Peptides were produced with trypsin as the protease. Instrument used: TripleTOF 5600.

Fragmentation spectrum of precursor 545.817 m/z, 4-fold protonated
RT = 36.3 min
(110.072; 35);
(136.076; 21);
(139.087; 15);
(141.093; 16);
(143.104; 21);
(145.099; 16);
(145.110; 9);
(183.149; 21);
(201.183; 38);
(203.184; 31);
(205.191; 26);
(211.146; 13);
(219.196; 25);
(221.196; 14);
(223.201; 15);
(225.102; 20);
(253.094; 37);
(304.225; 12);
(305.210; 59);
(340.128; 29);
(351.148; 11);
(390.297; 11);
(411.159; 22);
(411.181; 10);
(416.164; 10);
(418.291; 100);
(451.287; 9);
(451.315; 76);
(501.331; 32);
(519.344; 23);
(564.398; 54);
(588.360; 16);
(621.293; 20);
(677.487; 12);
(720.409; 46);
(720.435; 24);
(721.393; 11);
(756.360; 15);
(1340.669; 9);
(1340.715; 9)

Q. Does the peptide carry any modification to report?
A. Yes. Modification list: an iTRAQ 8-plex tag on the N-terminus and an iTRAQ 8-plex tag on K14.

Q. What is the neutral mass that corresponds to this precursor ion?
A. Using (m/z − 1.00728) × 4, the mass is 2179.239 Da.

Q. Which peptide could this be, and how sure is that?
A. [iTRAQ8plex]-LTSNPLASHDYILK[iTRAQ8plex], probability 0.99

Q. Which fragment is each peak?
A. 418.291 [b(1)] | 451.315 [y(1)] | 305.210 [tag ion] | 564.398 [y(2)] | 720.409 [b(4)] | 110.072 [Imm-H] | 501.331 [b(2)-H2O] | 519.344 [b(2)] | 411.159 [ASHD internal] | 136.076 [Imm-Y] | 621.293 [PLASHD internal] | 588.360 [b(3)-H2O] | 677.487 [y(3)] | 390.297 [a(1)] | 1340.715 [b(10)]

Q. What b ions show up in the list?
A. b1, b2, b4 and b10.

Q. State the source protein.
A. Endoplasmic reticulum-Golgi intermediate compartment protein (ERGIC1, A0ABI7YZG3), residues 215 to 228.